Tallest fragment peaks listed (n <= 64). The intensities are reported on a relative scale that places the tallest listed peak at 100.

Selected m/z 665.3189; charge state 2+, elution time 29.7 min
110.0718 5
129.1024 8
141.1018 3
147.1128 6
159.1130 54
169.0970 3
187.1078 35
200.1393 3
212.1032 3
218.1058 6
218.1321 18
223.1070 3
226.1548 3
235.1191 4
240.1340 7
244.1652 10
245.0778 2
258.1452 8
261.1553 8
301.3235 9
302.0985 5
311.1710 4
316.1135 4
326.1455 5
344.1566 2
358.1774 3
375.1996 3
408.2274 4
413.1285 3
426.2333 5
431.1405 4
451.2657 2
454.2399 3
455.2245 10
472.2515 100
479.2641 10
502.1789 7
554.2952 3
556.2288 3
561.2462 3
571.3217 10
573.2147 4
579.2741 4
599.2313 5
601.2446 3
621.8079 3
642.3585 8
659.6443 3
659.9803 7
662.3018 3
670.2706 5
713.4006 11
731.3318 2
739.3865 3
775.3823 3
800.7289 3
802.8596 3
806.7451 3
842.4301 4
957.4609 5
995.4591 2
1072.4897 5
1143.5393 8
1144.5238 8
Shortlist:
* SVADDEAAVPNNK - firm
Modified residues: none
Monoisotopic mass: 1328.6208 Da
Precursor error: +1.8 ppm
Cleavages seen: 12 of 12
Species: Mus musculus
Precursor neutral mass: 1328.623 Da
What each peak is:
129.1024  y1-H2O
147.1128  y1
159.1130  a2
169.0970  b2-H2O
187.1078  b2
212.1032  internal PN
240.1340  b3-H2O
245.0778  internal DE
258.1452  b3
261.1553  y2
302.0985  internal ADD
311.1710  internal VPN
316.1135  internal DEA
326.1455  internal PNN
358.1774  y3-NH3
375.1996  y3
431.1405  internal ADDE
454.2399  y4-H2O
455.2245  y4-NH3
472.2515  y4
554.2952  y5-NH3
571.3217  y5
599.2313  b6-H2O
621.8079  y12^2+
642.3585  y6
670.2706  b7-H2O
713.4006  y7
842.4301  y8
957.4609  y9
1072.4897  y10
1143.5393  y11

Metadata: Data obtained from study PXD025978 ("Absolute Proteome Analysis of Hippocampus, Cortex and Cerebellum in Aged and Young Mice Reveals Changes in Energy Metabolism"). The sample was sourced from Mus musculus. Recorded for this sample: strain: C57BL/10J; extract: SDS lysate, MED FASP LysC and trypsin digest. Digestion of the proteins employed trypsin. The instrument in this experiment was Q Exactive HF; ions were fragmented by HCD.